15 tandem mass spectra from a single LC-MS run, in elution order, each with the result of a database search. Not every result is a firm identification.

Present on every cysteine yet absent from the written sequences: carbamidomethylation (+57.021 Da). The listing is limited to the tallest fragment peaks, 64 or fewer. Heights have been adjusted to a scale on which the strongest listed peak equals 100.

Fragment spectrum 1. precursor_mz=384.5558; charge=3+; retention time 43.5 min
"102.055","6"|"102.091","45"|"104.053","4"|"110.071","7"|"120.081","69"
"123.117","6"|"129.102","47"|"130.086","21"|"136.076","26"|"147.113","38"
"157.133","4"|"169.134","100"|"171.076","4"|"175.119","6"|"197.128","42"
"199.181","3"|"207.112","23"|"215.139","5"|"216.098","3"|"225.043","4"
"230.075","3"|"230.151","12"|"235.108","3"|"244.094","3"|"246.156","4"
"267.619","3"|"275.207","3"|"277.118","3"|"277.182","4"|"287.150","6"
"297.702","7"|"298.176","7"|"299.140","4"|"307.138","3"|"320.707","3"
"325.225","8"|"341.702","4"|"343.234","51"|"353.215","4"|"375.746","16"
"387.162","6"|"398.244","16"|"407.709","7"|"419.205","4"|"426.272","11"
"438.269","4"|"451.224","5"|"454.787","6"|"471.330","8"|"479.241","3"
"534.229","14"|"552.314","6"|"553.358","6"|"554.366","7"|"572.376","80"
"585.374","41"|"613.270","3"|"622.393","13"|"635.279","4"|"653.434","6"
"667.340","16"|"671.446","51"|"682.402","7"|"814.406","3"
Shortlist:
1. NEILEHIRK: strong, 90%
Mods: none
Assigned peaks: 102.055 -> immonium E; 110.071 -> immonium H; 129.102 -> y1-H2O+; 130.086 -> y1-NH3+; 147.113 -> y1+; 216.098 -> a2+; 244.094 -> b2+; 277.182 -> y4++; 341.702 -> y5++; 398.244 -> y6++; 454.787 -> y7++; 553.358 -> y4+; 682.402 -> y5+
Likely also present: FRDDTSFDNYKK [z=4] - 275.207 -> y2+; 419.205 -> b3+; 438.269 -> y3+; 534.229 -> b4+; 552.314 -> y4+; 635.279 -> b5+; 667.340 -> y5+; 814.406 -> y6+

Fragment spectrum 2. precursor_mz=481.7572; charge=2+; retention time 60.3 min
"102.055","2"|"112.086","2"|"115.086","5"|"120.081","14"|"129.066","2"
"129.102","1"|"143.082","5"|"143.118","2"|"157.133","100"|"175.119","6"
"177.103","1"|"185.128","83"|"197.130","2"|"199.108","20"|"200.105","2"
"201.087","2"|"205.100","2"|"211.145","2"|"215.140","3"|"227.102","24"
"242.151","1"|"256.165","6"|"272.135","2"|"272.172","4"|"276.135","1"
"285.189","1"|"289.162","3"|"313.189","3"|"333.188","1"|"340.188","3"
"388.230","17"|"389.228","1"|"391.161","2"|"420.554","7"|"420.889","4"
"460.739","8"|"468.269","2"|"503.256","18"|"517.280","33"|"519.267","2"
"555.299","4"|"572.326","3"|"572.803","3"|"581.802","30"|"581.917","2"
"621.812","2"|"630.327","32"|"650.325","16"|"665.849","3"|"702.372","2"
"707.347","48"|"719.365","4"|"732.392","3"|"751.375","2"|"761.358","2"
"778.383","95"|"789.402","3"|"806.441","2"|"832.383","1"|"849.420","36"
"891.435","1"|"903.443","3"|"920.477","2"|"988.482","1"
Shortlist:
1. LAAGFDVNR: very strong, 99%
Mods: none
Assigned peaks: 112.086 -> immonium R-NH3; 115.086 -> int. AA-CO; 120.081 -> immonium F; 129.066 -> int. AG; 143.082 -> int. AA; 157.133 -> a2+; 175.119 -> y1+; 185.128 -> b2+; 256.165 -> b3+; 272.135 -> y2-NH3+; 276.135 -> int. AGF; 289.162 -> y2+; 313.189 -> b4+; 388.230 -> y3+; 391.161 -> int. AGFD; 503.256 -> y4+; 650.325 -> y5+; 707.347 -> y6+; 761.358 -> y7-NH3+; 778.383 -> y7+; 849.420 -> y8+

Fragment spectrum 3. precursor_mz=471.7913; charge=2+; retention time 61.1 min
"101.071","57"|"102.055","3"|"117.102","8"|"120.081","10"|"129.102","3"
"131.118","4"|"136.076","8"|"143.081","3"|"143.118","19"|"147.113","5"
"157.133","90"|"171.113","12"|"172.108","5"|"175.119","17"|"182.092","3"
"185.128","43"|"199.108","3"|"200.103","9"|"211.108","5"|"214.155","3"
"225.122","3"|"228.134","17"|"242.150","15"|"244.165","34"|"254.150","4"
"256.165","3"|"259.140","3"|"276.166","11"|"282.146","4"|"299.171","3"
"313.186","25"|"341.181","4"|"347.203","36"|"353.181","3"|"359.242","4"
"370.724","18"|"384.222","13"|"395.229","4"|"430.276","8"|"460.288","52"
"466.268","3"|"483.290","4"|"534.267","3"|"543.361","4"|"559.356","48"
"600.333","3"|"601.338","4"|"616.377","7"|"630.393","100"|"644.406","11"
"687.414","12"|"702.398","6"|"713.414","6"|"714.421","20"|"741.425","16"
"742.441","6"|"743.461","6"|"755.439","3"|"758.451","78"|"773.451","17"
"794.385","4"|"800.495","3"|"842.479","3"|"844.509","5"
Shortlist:
1. ALQAVLATR: very strong, 99%
Mods: none
Assigned peaks: 101.071 -> immonium Q; 143.118 -> int. AV-CO; 157.133 -> a2+; 171.113 -> int. AV; 172.108 -> int. QA-CO; 175.119 -> y1+; 185.128 -> b2+; 200.103 -> int. QA; 214.155 -> int. LQ-CO; 242.150 -> int. LQ; 259.140 -> y2-NH3+; 276.166 -> y2+; 299.171 -> int. QAV; 313.186 -> b3+; 347.203 -> y3+; 370.724 -> y7-H2O++; 384.222 -> b4+; 460.288 -> y4+; 466.268 -> b5-NH3+; 483.290 -> b5+; 559.356 -> y5+; 630.393 -> y6+; 741.425 -> y7-NH3+; 758.451 -> y7+

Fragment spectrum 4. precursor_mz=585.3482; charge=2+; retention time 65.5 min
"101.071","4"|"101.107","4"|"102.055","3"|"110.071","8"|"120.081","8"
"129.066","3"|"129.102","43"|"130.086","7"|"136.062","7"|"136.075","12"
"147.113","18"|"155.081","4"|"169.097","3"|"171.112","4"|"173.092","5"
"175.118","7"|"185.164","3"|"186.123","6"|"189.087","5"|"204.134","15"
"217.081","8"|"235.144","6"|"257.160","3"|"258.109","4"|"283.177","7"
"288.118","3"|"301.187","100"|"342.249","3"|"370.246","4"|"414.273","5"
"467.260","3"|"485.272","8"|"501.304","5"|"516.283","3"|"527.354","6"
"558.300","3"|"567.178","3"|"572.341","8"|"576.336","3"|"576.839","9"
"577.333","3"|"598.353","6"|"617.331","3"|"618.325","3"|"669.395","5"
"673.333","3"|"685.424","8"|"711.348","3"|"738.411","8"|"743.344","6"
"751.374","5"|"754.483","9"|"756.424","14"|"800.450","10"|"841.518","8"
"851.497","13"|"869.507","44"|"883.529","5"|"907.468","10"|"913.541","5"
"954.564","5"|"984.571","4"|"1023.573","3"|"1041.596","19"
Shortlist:
1. KGALDIASLPGK: very strong, 99%
Mods: none
Assigned peaks: 101.071 -> int. GA-CO; 101.107 -> a1+; 129.066 -> int. GA; 129.102 -> y1-H2O+; 130.086 -> y1-NH3+; 147.113 -> y1+; 155.081 -> int. PG; 169.097 -> b2-NH3+; 186.123 -> b2+; 204.134 -> y2+; 257.160 -> b3+; 283.177 -> y3-H2O+; 301.187 -> y3+; 342.249 -> a4+; 370.246 -> b4+; 414.273 -> y4+; 467.260 -> b5-H2O+; 485.272 -> b5+; 501.304 -> y5+; 572.341 -> y6+; 576.336 -> p-H2O++; 576.839 -> p-NH3++; 598.353 -> b6+; 669.395 -> b7+; 685.424 -> y7+; 738.411 -> b8-H2O+; 756.424 -> b8+; 800.450 -> y8+; 841.518 -> a9+; 851.497 -> b9-H2O+; 869.507 -> b9+; 913.541 -> y9+; 984.571 -> y10+; 1023.573 -> b11+; 1041.596 -> y11+

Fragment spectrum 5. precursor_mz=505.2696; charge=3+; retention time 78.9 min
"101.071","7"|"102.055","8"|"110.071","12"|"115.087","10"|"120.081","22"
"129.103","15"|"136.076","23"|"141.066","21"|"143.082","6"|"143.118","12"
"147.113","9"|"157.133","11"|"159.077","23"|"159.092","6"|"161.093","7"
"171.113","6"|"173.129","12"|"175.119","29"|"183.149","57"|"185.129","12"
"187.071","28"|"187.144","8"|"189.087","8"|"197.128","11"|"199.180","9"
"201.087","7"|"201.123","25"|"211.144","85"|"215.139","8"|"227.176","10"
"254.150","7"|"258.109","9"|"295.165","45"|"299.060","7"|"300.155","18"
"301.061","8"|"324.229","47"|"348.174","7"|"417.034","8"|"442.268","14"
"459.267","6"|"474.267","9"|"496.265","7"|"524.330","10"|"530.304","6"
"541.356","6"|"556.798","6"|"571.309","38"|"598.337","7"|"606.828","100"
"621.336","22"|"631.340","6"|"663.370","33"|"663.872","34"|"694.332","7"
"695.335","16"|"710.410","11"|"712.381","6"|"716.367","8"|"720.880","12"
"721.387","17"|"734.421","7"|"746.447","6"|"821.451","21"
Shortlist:
1. NTLPSITAGEAGLNR: strong, 90%
Mods: none
Assigned peaks: 102.055 -> immonium E; 175.119 -> y1+; 459.267 -> y4+; 530.304 -> y5+; 716.367 -> y7+

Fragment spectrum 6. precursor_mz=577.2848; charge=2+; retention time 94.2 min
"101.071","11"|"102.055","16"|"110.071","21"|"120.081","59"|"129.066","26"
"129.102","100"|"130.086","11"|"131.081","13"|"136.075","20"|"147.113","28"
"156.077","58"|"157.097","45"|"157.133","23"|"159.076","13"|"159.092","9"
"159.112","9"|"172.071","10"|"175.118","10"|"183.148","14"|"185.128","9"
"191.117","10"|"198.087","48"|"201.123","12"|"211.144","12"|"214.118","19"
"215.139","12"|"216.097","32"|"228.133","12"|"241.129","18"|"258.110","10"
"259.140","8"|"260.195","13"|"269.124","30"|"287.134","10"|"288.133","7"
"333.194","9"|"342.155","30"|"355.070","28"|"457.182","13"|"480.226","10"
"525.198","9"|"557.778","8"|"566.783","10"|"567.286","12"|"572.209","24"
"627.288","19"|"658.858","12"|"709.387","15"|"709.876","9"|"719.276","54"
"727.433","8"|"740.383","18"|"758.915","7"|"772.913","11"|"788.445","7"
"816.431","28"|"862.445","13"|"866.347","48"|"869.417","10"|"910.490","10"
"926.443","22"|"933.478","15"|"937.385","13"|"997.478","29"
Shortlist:
1. GVAGEIFM(ox)WK: strong, 90%
Mods: oxidation on M8
Assigned peaks: 102.055 -> immonium E; 120.081 -> immonium F; 129.102 -> a2+; 130.086 -> y1-NH3+; 147.113 -> y1+; 157.097 -> b2+; 159.092 -> immonium W; 228.133 -> b3+; 258.110 -> int. AGE; 333.194 -> y2+; 480.226 -> y3+; 627.288 -> y4+; 740.383 -> y5+; 862.445 -> y7-CH4SO+; 869.417 -> y6+; 926.443 -> y7+; 933.478 -> y8-CH4SO+; 997.478 -> y8+
Likely also present: AGSAFFDDWH [z=2] - 129.066 -> b2+; 156.077 -> y1+; 216.097 -> b3+; 287.134 -> b4+; 342.155 -> y2+; 457.182 -> y3+; 572.209 -> y4+; 719.276 -> y5+; 866.347 -> y6+; 937.385 -> y7+

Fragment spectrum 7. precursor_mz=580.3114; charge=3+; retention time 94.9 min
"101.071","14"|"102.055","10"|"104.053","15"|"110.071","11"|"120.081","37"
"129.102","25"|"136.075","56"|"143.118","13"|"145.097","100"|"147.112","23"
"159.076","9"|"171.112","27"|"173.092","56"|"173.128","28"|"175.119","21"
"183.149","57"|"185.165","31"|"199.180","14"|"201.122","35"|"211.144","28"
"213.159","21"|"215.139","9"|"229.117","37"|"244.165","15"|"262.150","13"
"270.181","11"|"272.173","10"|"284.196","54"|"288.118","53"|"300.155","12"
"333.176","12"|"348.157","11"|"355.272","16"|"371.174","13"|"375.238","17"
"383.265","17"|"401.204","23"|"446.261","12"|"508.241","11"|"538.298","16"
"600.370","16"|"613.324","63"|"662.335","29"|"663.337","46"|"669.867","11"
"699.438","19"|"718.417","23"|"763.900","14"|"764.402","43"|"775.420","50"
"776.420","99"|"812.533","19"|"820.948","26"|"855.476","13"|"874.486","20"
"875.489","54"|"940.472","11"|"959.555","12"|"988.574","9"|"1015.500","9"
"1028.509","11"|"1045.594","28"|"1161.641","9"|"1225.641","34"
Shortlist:
1. TADLIPLCHPLM(ox)LTK: very strong, 99%
Mods: oxidation on M12
Assigned peaks: 104.053 -> immonium M; 110.071 -> immonium H; 129.102 -> y1-H2O+; 145.097 -> a2+; 147.112 -> y1+; 173.092 -> b2+; 288.118 -> b3+; 300.155 -> int. ADL; 371.174 -> int. PLC; 401.204 -> b4+; 613.324 -> y10++; 669.867 -> y11++; 718.417 -> y6+; 855.476 -> y7+; 1015.500 -> y8+; 1161.641 -> y10-CH4SO+; 1225.641 -> y10+
Likely also present: LGLVLSEIGEK [z=2] - 171.112 -> b2+; 284.196 -> b3+; 333.176 -> y3+; 383.265 -> b4+; 446.261 -> y4+; 662.335 -> y6+; 775.420 -> y7+; 874.486 -> y8+

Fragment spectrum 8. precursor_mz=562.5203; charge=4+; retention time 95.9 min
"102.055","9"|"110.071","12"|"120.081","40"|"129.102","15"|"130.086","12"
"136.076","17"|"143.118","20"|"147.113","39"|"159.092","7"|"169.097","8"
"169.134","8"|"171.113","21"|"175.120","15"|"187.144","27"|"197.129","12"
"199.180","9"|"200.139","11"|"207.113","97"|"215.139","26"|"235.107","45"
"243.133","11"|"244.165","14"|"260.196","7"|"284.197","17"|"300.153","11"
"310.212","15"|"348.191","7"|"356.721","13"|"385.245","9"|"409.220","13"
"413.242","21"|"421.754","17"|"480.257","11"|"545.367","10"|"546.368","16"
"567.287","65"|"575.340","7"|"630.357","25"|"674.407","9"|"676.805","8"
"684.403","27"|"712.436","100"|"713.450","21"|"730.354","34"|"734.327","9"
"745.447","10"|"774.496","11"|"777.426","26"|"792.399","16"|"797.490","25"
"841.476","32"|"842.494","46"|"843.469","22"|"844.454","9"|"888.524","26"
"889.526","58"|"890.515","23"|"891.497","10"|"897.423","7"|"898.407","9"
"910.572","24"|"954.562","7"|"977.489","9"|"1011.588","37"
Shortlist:
1. GYHDLNTHVWENTLSAFSR: weak, 45%
2. GYHDLNTHVWENTISAFSR: weak, 45%
I/L variants: identical fragment masses.
Assigned peaks, assuming the first: 102.055 -> immonium E; 110.071 -> immonium H; 120.081 -> immonium F; 136.076 -> immonium Y; 159.092 -> immonium W; 175.120 -> y1+; 409.220 -> y3+; 480.257 -> y4+; 567.287 -> y5+; 676.805 -> b11++

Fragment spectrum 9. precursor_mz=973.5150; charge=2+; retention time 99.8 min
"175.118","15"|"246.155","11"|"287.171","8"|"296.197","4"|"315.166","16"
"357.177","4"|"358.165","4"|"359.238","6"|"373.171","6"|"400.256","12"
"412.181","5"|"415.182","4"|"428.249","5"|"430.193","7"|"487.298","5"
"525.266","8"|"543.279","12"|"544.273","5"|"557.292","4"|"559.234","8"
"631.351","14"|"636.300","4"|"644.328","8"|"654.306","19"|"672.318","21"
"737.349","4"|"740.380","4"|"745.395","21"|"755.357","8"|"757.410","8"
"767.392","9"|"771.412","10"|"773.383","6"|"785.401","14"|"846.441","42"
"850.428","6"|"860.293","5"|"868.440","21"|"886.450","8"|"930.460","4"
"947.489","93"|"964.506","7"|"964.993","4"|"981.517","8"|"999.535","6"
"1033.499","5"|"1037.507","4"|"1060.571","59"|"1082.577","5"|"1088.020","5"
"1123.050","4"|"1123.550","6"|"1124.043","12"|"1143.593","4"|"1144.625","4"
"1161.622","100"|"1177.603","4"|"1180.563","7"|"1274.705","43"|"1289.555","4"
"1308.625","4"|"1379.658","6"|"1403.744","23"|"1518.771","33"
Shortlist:
1. IGSGLDELTLTTNGSQLAR: very strong, 99%
Mods: none
Assigned peaks: 175.118 -> y1+; 246.155 -> y2+; 287.171 -> a4+; 315.166 -> b4+; 359.238 -> y3+; 373.171 -> int. SGLD; 400.256 -> a5+; 415.182 -> int. GLDE; 428.249 -> b5+; 487.298 -> y4+; 525.266 -> b6-H2O+; 543.279 -> b6+; 631.351 -> y6+; 644.328 -> a7+; 654.306 -> b7-H2O+; 672.318 -> b7+; 745.395 -> y7+; 757.410 -> a8+; 767.392 -> b8-H2O+; 785.401 -> b8+; 846.441 -> y8+; 868.440 -> b9-H2O+; 886.450 -> b9+; 930.460 -> y9-NH3+; 947.489 -> y9+; 964.506 -> p-H2O++; 964.993 -> p-NH3++; 981.517 -> b10-H2O+; 999.535 -> b10+; 1060.571 -> y10+; 1082.577 -> b11-H2O+; 1161.622 -> y11+; 1274.705 -> y12+; 1403.744 -> y13+; 1518.771 -> y14+

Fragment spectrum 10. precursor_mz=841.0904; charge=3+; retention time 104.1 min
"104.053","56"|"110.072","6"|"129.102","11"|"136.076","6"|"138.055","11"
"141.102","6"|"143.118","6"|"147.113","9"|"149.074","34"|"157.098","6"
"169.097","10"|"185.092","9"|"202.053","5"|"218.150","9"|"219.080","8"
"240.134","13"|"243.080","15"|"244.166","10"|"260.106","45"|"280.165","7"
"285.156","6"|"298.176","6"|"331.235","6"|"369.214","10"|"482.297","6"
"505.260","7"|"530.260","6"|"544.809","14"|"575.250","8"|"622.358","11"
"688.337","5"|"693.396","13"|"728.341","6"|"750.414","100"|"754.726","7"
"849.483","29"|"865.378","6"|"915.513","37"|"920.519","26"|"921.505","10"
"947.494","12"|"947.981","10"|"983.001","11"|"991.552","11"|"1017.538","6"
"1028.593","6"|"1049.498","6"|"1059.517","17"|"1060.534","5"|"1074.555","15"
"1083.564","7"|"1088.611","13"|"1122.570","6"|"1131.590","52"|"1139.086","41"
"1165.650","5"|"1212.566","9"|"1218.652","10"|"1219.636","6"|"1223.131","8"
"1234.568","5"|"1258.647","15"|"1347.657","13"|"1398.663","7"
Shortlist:
1. MQPSLALQDDQEHLPSLLATDAK: strong, 90%
Mods: none
Assigned peaks: 104.053 -> immonium M; 110.072 -> immonium H; 129.102 -> y1-H2O+; 147.113 -> y1+; 218.150 -> y2+; 243.080 -> b2-NH3+; 260.106 -> b2+; 280.165 -> int. PSL-H2O; 298.176 -> int. PSL; 369.214 -> int. PSLA; 482.297 -> int. PSLAL; 505.260 -> y5+; 754.726 -> y21+++; 915.513 -> y9+; 947.494 -> y17++; 983.001 -> y18++; 1028.593 -> y10+; 1074.555 -> y20-NH3++; 1122.570 -> y21-H2O++; 1131.590 -> y21++; 1165.650 -> y11+
Likely also present: AM(ox)ENLLQKDPSINVIHTINEPAAVGAYQALK [z=4] - 219.080 -> b2+; 331.235 -> y3+; 575.250 -> b5+; 622.358 -> y5+; 688.337 -> b6+; 693.396 -> y6+; 750.414 -> y7+; 849.483 -> y8+; 920.519 -> y9+; 991.552 -> y10+; 1059.517 -> b9+; 1088.611 -> y11+

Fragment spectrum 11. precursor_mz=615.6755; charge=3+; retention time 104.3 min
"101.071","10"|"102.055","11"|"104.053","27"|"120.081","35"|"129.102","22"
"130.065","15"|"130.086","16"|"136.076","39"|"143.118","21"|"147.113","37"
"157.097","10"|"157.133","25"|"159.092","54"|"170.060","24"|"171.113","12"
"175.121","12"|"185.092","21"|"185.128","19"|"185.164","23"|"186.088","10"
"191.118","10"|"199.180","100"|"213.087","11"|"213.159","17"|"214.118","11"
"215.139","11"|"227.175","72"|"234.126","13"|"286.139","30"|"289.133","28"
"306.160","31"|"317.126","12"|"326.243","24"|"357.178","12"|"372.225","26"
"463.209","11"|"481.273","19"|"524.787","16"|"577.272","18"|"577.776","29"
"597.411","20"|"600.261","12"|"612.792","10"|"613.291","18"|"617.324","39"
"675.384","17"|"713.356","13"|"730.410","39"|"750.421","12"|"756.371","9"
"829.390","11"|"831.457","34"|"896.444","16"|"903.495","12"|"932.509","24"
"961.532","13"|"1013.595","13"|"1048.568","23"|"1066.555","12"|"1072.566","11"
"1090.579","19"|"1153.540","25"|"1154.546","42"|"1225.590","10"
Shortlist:
1. IIVLGGAMGTTTLNADAVK: strong, 90%
Mods: none
Assigned peaks: 104.053 -> immonium M; 129.102 -> y1-H2O+; 130.086 -> y1-NH3+; 147.113 -> y1+; 186.088 -> int. GGA; 199.180 -> a2+; 227.175 -> b2+; 286.139 -> int. DAV; 317.126 -> int. GGAM; 326.243 -> b3+; 357.178 -> int. ADAV; 617.324 -> y6+; 730.410 -> y7+; 831.457 -> y8+; 932.509 -> y9+; 1072.566 -> y11-H2O+; 1090.579 -> y11+

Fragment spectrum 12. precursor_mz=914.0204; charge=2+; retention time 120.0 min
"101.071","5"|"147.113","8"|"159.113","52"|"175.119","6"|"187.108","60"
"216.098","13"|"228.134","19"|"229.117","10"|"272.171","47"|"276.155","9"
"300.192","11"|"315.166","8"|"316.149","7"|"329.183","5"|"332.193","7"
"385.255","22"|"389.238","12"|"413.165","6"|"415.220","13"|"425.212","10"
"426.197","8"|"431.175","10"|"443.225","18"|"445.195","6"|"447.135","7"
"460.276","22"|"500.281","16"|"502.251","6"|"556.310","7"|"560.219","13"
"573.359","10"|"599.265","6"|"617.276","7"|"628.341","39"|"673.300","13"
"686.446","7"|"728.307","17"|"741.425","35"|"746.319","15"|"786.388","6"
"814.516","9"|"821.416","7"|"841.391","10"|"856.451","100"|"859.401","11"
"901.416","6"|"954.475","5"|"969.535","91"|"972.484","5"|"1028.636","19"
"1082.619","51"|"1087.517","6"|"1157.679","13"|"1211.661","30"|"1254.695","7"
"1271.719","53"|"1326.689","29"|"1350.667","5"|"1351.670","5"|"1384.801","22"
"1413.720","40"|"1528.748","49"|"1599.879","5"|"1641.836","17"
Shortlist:
1. LNSQINELTQLLALEK: strong, 90%
Mods: none
Assigned peaks: 101.071 -> immonium Q; 147.113 -> y1+; 228.134 -> b2+; 276.155 -> y2+; 315.166 -> b3+; 329.183 -> int. SQI; 389.238 -> y3+; 425.212 -> b4-H2O+; 426.197 -> b4-NH3+; 443.225 -> b4+; 460.276 -> y4+; 556.310 -> b5+; 573.359 -> y5+; 686.446 -> y6+; 1028.636 -> y9+; 1157.679 -> y10+; 1254.695 -> y11-NH3+; 1271.719 -> y11+; 1384.801 -> y12+; 1599.879 -> y14+
Likely also present: SVLDSDELLDIQDLPR [z=2] - 175.119 -> y1+; 187.108 -> b2+; 272.171 -> y2+; 300.192 -> b3+; 385.255 -> y3+; 415.220 -> b4+; 500.281 -> y4+; 502.251 -> b5+; 617.276 -> b6+; 628.341 -> y5+; 741.425 -> y6+; 746.319 -> b7+; 856.451 -> y7+; 859.401 -> b8+; 969.535 -> y8+; 972.484 -> b9+; 1082.619 -> y9+; 1087.517 -> b10+; 1211.661 -> y10+; 1326.689 -> y11+; 1413.720 -> y12+; 1528.748 -> y13+; 1641.836 -> y14+

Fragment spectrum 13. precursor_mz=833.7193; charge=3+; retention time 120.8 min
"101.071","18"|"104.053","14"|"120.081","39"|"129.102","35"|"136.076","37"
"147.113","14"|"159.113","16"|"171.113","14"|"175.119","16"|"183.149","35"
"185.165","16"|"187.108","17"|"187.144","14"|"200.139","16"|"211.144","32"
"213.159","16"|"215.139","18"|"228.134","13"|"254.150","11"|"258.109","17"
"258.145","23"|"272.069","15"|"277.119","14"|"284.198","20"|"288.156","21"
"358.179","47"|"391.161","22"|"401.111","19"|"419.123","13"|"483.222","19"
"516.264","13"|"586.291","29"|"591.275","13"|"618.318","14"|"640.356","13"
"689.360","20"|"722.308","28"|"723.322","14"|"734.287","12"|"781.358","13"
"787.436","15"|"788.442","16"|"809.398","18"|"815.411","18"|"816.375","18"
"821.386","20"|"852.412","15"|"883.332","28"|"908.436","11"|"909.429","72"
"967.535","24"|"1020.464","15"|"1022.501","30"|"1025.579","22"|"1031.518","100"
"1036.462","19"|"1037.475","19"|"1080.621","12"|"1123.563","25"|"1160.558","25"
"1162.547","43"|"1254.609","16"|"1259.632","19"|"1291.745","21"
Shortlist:
1. ECEIYGMPLM(ox)VEPLVMQDNSK: strong, 85%
2. other: very weak, 15%
Mods: oxidation on M10
Assigned peaks: 101.071 -> immonium Q; 104.053 -> immonium M; 129.102 -> y1-H2O+; 136.076 -> immonium Y; 147.113 -> y1+; 272.069 -> b2-H2O+; 358.179 -> int. PLM(ox); 401.111 -> b3-H2O+; 419.123 -> b3+; 516.264 -> y9++; 586.291 -> int. PLM(ox)VE; 591.275 -> y5+; 722.308 -> y6+; 734.287 -> b6-H2O+; 821.386 -> y7+; 883.332 -> b7+; 1031.518 -> y9+; 1160.558 -> y10+; 1259.632 -> y11+

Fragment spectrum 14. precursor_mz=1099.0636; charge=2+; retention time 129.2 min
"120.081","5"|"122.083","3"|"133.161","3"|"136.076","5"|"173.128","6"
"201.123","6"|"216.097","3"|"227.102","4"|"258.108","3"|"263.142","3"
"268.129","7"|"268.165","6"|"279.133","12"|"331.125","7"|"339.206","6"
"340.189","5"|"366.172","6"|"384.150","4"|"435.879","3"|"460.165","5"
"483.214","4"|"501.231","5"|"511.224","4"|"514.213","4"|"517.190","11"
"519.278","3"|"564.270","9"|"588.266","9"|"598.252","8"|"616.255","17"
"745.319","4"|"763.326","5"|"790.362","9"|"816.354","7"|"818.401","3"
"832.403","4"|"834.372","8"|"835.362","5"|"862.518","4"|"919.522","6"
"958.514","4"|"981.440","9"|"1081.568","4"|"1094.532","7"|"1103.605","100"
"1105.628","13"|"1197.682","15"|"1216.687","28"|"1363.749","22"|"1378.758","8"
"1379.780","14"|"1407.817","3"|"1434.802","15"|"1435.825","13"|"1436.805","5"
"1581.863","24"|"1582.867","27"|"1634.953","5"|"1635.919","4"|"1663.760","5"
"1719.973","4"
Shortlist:
1. DSGAEGVFAFLPSGPTTLGFVK: strong, 90%
Mods: none
Assigned peaks: 120.081 -> immonium F; 216.097 -> int. SGA; 258.108 -> int. GAE; 331.125 -> b4+; 460.165 -> b5+; 517.190 -> b6+; 588.266 -> a7+; 598.252 -> b7-H2O+; 616.255 -> b7+; 745.319 -> b8-H2O+; 763.326 -> b8+; 816.354 -> b9-H2O+; 834.372 -> b9+; 862.518 -> y8+; 919.522 -> y9+; 981.440 -> b10+; 1094.532 -> b11+; 1103.605 -> y11+; 1216.687 -> y12+; 1363.749 -> y13+; 1434.802 -> y14+; 1581.863 -> y15+; 1582.867 -> y15+ M+1; 1719.973 -> y17-H2O+

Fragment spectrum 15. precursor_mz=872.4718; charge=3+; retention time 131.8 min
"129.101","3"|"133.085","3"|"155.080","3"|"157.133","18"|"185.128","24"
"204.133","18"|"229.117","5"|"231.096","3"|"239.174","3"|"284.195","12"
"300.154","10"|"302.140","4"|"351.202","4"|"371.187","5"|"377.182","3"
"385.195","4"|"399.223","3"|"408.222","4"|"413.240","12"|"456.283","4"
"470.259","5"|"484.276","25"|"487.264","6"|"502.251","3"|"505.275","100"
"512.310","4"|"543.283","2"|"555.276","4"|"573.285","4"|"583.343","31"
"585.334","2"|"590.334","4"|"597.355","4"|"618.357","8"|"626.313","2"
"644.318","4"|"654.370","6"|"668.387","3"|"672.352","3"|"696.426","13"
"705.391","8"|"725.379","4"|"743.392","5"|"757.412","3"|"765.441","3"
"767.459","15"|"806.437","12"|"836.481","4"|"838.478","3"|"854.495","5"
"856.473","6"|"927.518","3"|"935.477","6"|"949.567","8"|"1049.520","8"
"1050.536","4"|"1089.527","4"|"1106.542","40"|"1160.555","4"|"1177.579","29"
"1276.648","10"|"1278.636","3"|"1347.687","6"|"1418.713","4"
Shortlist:
1. AIVEAVIASITEAAVAGNETSLPGFGK: very strong, 99%
Mods: none
Assigned peaks: 129.101 -> y1-H2O+; 155.080 -> int. PG; 157.133 -> a2+; 185.128 -> b2+; 204.133 -> y2+; 229.117 -> int. VE; 231.096 -> int. TE; 284.195 -> b3+; 300.154 -> int. VEA; 351.202 -> y3+; 399.223 -> int. VEAV; 408.222 -> y4+; 413.240 -> b4+; 456.283 -> a5+; 484.276 -> b5+; 505.275 -> y5+; 583.343 -> b6+; 618.357 -> y6+; 696.426 -> b7+; 705.391 -> y7+; 767.459 -> b8+; 806.437 -> y8+; 836.481 -> b9-H2O+; 854.495 -> b9+; 935.477 -> y9+; 949.567 -> b10-H2O+; 1049.520 -> y10+; 1089.527 -> y11-NH3+; 1106.542 -> y11+; 1160.555 -> y12-NH3+; 1177.579 -> y12+; 1276.648 -> y13+; 1347.687 -> y14+; 1418.713 -> y15+

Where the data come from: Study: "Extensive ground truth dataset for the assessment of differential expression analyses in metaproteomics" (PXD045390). The peptides come from proteins digested with trypsin. Instrument used: Orbitrap Exploris 480. Fragmentation used: HCD.